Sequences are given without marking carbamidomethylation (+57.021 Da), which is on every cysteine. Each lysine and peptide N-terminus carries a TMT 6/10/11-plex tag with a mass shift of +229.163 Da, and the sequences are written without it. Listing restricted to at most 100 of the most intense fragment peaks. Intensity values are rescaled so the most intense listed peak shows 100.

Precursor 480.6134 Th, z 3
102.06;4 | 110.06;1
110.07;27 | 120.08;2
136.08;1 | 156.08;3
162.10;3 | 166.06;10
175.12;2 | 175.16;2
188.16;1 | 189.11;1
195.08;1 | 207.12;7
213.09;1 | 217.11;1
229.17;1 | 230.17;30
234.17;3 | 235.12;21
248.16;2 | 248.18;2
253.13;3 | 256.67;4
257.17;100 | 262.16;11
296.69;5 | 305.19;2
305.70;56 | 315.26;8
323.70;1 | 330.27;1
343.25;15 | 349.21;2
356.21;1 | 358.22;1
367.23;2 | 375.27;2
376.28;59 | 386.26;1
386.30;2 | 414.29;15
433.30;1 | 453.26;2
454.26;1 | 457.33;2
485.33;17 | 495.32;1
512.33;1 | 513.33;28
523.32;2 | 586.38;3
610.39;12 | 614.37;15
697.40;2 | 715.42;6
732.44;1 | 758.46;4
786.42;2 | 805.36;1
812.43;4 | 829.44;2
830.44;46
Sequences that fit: {"LAAETDPHK": "high, 99%"}
Modified residues: only the fixed ones; Molecular formula: C58[13C]8H108N14[15N]2O19; Matched intensity: 84%; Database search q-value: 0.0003; Species: Gallus gallus; Observed mass: 1438.818 Da; Residues the ladder does not order: none
Annotated peaks:
* 102.06 = E immonium
* 110.07 = H immonium
* 207.12 = int PH-CO
* 213.09 = int DP
* 230.17 = tag ion
* 235.12 = int PH
* 257.17 = y_2^2+
* 305.70 = y_3^2+
* 315.26 = a_1
* 343.25 = b_1
* 376.28 = y_1
* 386.30 = a_2
* 414.29 = b_2
* 457.33 = a_3
* 485.33 = b_3
* 495.32 = y_2-H2O
* 513.33 = y_2
* 586.38 = a_4
* 610.39 = y_3
* 614.37 = b_4
* 697.40 = b_5-H2O
* 715.42 = b_5
* 812.43 = b_6-H2O
* 830.44 = b_6

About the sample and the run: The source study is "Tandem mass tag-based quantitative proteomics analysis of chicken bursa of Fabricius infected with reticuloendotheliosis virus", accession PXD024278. organism=Gallus gallus. Sample conditions: strain: specific-pathogen-free chicken; material: bursa of Fabricius; fraction: 5. Peptides were produced with trypsin as the protease. The mass spectrometer used was Q Exactive Plus, with HCD as the fragmentation method.